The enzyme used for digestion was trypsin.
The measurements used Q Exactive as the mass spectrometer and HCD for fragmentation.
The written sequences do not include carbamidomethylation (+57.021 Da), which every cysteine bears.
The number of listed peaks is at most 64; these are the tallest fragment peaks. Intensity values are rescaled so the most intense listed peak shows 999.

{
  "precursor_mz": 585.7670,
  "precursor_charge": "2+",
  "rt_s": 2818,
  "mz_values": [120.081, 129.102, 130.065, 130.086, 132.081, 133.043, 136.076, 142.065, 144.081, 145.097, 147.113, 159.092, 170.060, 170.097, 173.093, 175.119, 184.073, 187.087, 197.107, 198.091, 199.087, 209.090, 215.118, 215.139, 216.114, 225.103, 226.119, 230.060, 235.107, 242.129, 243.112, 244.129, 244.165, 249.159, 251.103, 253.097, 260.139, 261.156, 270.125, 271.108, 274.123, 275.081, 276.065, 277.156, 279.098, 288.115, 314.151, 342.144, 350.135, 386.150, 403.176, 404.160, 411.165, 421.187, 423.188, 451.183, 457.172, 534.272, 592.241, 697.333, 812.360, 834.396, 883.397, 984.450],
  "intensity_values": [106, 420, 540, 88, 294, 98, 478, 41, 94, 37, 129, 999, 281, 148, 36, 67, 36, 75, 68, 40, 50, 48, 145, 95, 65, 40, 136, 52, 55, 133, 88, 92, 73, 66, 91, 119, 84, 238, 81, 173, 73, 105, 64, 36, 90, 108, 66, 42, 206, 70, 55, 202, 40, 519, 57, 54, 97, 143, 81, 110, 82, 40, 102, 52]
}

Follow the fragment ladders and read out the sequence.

Given a precursor m/z of 585.7670 and a charge of 2+, the neutral mass equals 1169.519 Da.

For the y series, read from the C-terminus and start from water plus a proton (19.018):
y1 147.113: +128.095 = K
y2 261.156: +114.043 = N
y3 421.187: +160.031 = C(+57.02)
y4 534.272: +113.085 = L/I
y5 697.333: +163.061 = Y
y6 812.360: +115.027 = D
y7 883.397: +71.037 = A
y8 984.450: +101.053 = T
Final y -> MH+: 186.08 = W

Matched peptide: WTADYICNK. Calculated mass: 1169.518 Da. The mass differences alone cannot distinguish L from I.

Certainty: 99%
Matched peaks: [(159.09, "imm. W"), (421.19, "y3"), (136.08, "imm. Y"), (129.10, "y1-H2O"), (261.16, "y2"), (350.14, "int ADY"), (404.16, "y3-NH3"), (534.27, "y4"), (147.11, "y1"), (697.33, "y5"), (275.08, "int CN"), (883.40, "y7"), (133.04, "imm. C(cam)"), (244.13, "y2-NH3"), (251.10, "int DY-CO"), (279.10, "int DY"), (130.09, "y1-NH3"), (260.14, "a2"), (812.36, "y6"), (270.13, "b2-H2O"), (274.12, "int IC"), (249.16, "int YI-CO"), (403.18, "y3-H2O"), (451.18, "int TADY"), (984.45, "y8"), (145.10, "int TA-CO"), (173.09, "int TA"), (277.16, "int YI")]